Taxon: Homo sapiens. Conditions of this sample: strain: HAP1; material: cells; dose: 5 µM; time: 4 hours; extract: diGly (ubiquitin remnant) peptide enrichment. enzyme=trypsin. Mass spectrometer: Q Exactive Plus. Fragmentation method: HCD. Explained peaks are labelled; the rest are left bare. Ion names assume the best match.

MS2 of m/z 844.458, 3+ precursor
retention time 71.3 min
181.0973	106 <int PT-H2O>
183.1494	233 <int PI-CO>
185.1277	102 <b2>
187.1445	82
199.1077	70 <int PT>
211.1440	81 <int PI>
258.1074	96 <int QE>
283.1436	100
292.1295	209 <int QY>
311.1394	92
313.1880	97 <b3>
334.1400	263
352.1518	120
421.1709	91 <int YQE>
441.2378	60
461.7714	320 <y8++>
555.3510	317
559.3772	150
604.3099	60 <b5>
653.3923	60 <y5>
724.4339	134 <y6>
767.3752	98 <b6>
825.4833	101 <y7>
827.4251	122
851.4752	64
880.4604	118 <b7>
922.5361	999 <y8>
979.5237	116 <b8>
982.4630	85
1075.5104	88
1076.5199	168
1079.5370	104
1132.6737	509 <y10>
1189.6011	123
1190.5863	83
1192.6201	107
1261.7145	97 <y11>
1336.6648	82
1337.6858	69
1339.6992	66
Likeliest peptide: LAQQYYLVYQEPIPTAQLVQR[Label:13C(6)15N(4)] (confidence 99%)
Formula: C111[13C]6H181N25[15N]4O33; Theoretical neutral mass: 2530.3459 Da; Explained intensity: 61%; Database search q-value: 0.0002; Source protein: Proteasome subunit alpha type-2 (PSMA2, P25787); Protein's organism: Homo sapiens; Observed mass: 2530.352 Da; Residues the ladder does not order: L1-A2, Q4-Y5, Y9-Q10, P12-I13, Q17-R21